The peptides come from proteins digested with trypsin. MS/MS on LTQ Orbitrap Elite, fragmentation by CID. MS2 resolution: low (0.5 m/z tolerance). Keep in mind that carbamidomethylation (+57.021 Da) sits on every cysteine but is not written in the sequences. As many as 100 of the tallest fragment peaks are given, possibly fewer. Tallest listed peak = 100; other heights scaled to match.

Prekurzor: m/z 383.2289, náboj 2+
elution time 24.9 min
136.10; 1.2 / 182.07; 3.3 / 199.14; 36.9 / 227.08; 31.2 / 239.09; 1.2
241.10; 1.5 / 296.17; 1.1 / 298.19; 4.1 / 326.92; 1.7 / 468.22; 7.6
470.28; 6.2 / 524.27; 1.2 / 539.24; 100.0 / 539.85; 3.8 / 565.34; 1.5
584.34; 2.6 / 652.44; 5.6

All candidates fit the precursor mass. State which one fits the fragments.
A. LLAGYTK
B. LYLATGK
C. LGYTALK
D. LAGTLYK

A, peptide LLAGYTK.

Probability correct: 95%
Identified fragments: 539.24 y5 | 199.14 a2 | 227.08 b2 | 468.22 y4 | 652.44 y6 | 298.19 b3 | 136.10 imm Y